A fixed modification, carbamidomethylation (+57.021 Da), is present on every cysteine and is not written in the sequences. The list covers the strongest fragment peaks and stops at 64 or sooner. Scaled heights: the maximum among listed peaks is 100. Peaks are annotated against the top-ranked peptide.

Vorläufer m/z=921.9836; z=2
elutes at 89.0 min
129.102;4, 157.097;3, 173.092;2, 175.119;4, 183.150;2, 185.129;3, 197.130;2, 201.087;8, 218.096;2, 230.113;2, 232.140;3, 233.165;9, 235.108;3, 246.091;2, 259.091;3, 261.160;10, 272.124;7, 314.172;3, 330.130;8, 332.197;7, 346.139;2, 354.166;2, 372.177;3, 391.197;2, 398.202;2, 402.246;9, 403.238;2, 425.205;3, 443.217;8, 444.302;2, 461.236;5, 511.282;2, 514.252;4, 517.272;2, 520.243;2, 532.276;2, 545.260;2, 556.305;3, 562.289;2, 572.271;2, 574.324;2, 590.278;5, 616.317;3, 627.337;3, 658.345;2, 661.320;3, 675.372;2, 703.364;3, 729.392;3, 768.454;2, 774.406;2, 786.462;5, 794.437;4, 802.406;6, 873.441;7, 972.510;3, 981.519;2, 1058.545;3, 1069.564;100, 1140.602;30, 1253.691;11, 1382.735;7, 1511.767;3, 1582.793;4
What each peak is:
- y1, 175.119
- y2, 232.140
- y4, 402.246
- y5, 517.272
- y8, 802.406
- y9, 873.441
- y10, 972.510
- y11, 1069.564
- y12, 1140.602
- y13, 1253.691
- y13++, 627.337
- y14, 1382.735
- y15, 1511.767
- y16, 1582.793
- b2, 261.160
- b3, 332.197
- b4, 461.236
- b5, 590.278
- b6, 703.364
- b7, 774.406
- y12-NH3++, 562.289
- b5-H2O, 572.271
- a2, 233.165
- a6, 675.372
- internal VG-CO, 129.102
- internal VG, 157.097
- internal AE-CO, 173.092
- internal LA, 185.129
- internal PV, 197.130
- internal AE, 201.087
- internal EE, 259.091
- internal LAE, 314.172
- internal AEE, 330.130
- internal EEL-H2O, 354.166
- internal EEL, 372.177
Peptide: FLAEELAPVAGEVDAVGR
Estimated confidence: 0.99
Mods: none; Calculated mass: 1841.9523 Da; Intensity explained: 78%; Bonds covered: 13 of 17; Measured neutral mass: 1841.953 Da

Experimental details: The origin of the sample is Microbacterium sp. Proteins were separated by SDS-PAGE, gel bands were excised and digested with trypsin, and peptides were analysed by nanoLC-MS/MS with a 180-min gradient on a Q Exactive HF. The protease used was trypsin. Data acquired on Q Exactive HF.